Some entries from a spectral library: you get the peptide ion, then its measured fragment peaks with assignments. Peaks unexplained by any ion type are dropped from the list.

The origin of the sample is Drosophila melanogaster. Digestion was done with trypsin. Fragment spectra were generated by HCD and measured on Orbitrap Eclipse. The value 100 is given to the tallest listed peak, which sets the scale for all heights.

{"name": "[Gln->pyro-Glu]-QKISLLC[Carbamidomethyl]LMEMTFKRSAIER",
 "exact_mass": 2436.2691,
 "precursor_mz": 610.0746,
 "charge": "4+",
 "peaks": {"173.128": [8.0, "internal IS-CO"],"175.119": [12.9, "y1"],"201.123": [6.8, "internal IS"],"240.134": [16.1, "b2"],"246.127": [9.1, "internal LC[Carbamidomethyl]-CO"],"274.122": [6.7, "internal LC[Carbamidomethyl]"],"335.207": [7.1, "b3-H2O"],"353.218": [15.7, "b3"],"422.240": [6.0, "b4-H2O"],"440.250": [8.7, "b4"],"503.792": [7.4, "y8++"],"525.339": [6.0, "a5"],"535.324": [7.4, "b5-H2O"],"553.334": [25.9, "b5"],"554.318": [20.8, "y9++"],"619.836": [46.1, "y10++"],"666.417": [21.7, "b6"],"675.352": [9.3, "y11-H2O++"],"675.851": [12.3, "y11-NH3++"],"684.357": [94.4, "y11++"],"741.369": [7.3, "y12-NH3++"],"749.877": [100.0, "y12++"],"797.910": [6.5, "y13-NH3++"],"806.419": [54.4, "y13++"],"826.447": [22.2, "b7"],"877.925": [6.6, "y14-NH3++"],"886.435": [36.1, "y14++"],"939.530": [12.5, "b8"],"942.976": [10.8, "y15++"]}}
Estimated confidence: firm, 99%

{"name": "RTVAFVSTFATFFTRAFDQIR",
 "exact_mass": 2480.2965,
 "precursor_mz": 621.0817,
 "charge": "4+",
 "peaks": {"175.119": [10.1, "y1"],"337.703": [6.7, "b6++"],"416.261": [25.9, "y3"],"428.261": [28.5, "b4"],"503.775": [4.1, "y8++"],"547.334": [16.2, "a5"],"575.330": [100.0, "b5"],"577.309": [11.3, "y9++"],"646.402": [15.5, "a6"],"650.843": [25.7, "y10++"],"674.397": [35.8, "b6"],"701.366": [57.8, "y11++"],"727.879": [6.6, "y12-H2O++"],"728.378": [7.3, "y12-NH3++"],"733.438": [4.4, "a7"],"736.885": [69.4, "y12++"],"743.419": [19.3, "b7-H2O"],"749.392": [8.1, "y6"],"761.429": [10.9, "b7"],"810.419": [56.4, "y13++"],"844.465": [20.2, "b8-H2O"],"851.932": [4.1, "y14-H2O++"],"860.942": [22.1, "y14++"],"862.474": [18.0, "b8"],"895.456": [5.8, "y15-H2O++"],"904.459": [42.8, "y15++"],"1009.553": [4.4, "b9"]}}
Estimated confidence: firm, 99%

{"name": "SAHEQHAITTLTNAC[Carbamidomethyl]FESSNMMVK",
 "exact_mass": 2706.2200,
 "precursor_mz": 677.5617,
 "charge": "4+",
 "peaks": {"216.097": [13.9, "internal TN"],"246.181": [18.8, "y2"],"277.118": [15.7, "b5++"],"287.135": [13.5, "internal TNA"],"345.650": [14.0, "b6++"],"377.222": [19.4, "y3"],"381.170": [27.8, "b7++"],"437.712": [28.3, "b8++"],"479.230": [27.5, "b9-H2O++"],"488.235": [21.3, "b9++"],"529.754": [87.9, "b10-H2O++"],"538.760": [49.5, "b10++"],"586.296": [35.0, "b11-H2O++"],"595.302": [24.2, "b11++"],"622.305": [14.0, "y5"],"636.820": [84.9, "b12-H2O++"],"645.825": [32.5, "b12++"],"690.295": [17.8, "b6"],"693.841": [26.3, "b13-H2O++"],"702.846": [30.1, "b13++"],"709.337": [29.2, "y6"],"738.365": [54.4, "b14++"],"761.332": [29.2, "b7"],"796.368": [100.0, "y7"],"874.415": [49.7, "b8"],"907.402": [17.8, "y8-H2O"],"925.410": [82.1, "y8"],"957.451": [14.2, "b9-H2O"],"975.463": [16.5, "b9"],"1058.500": [12.8, "b10-H2O"],"1072.479": [72.3, "y9"],"1171.584": [12.3, "b11-H2O"],"1232.510": [18.5, "y10"]}}
Estimated confidence: firm, 99%

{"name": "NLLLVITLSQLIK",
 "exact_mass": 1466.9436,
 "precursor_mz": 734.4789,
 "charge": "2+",
 "peaks": {"129.102": [15.6, "y1-H2O"],"147.112": [7.3, "y1"],"183.113": [10.0, "internal LS-H2O"],"200.139": [46.8, "a2"],"201.122": [8.5, "internal LS"],"227.175": [11.3, "internal LL"],"228.134": [46.5, "b2"],"313.222": [16.2, "a3"],"329.181": [13.2, "internal LSQ"],"341.217": [100.0, "b3"],"437.276": [9.1, "b4-NH3"],"454.302": [23.3, "b4"],"588.371": [13.5, "y5"],"701.451": [15.3, "y6"],"802.500": [27.6, "y7"],"915.586": [69.1, "y8"],"1014.652": [66.7, "y9"],"1127.737": [40.3, "y10"],"1240.817": [28.2, "y11"]}}
Estimated confidence: firm, 99%

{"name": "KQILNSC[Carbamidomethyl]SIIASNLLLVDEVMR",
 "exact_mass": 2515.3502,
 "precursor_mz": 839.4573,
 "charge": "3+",
 "peaks": {"228.134": [17.1, "internal LN"],"405.227": [13.0, "y3"],"513.774": [17.2, "b9-H2O++"],"534.269": [26.3, "y4"],"649.295": [45.3, "y5"],"748.364": [75.4, "y6"],"771.921": [17.5, "b14++"],"861.448": [98.9, "y7"],"913.450": [21.5, "b8-H2O"],"931.468": [19.4, "b8"],"974.531": [100.0, "y8"],"1044.550": [45.8, "b9"],"1087.626": [14.9, "y9"],"1157.637": [31.3, "b10"],"1201.653": [27.1, "y10"],"1288.686": [26.2, "y11"],"1359.728": [15.9, "y12"]}}
Estimated confidence: firm, 99%